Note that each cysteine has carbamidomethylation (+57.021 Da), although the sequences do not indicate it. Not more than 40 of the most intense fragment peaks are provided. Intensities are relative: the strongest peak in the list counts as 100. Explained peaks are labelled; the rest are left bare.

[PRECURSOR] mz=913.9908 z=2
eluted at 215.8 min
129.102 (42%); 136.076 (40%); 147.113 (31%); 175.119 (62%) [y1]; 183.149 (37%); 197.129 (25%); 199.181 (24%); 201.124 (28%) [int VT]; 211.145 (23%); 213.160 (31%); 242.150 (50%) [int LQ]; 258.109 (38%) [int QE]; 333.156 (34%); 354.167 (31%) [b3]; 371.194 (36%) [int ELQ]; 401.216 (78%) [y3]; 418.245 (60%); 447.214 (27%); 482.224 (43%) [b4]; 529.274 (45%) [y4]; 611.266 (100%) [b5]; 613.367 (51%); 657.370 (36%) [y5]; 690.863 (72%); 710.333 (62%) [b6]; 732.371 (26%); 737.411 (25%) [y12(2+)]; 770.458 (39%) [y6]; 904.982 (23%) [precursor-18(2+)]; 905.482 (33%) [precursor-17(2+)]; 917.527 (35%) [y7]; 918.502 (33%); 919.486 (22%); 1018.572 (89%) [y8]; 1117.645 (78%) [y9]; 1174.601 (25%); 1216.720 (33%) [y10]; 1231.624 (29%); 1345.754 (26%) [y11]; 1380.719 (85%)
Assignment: (pyro)-QELQEVVTFLKQPER [0.99]
Mods: cyclisation to pyroglutamate on the N-terminus
Monoisotopic mass: 1825.9574 Da
Error: +5.3 ppm
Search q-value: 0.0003
Residues the ladder does not order: Q1-L3, P13-E14

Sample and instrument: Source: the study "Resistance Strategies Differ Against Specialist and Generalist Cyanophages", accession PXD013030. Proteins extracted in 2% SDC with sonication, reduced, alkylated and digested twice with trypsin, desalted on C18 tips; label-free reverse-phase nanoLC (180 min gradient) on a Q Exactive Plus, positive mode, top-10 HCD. Digestion protease: trypsin. Fragmentation used: HCD.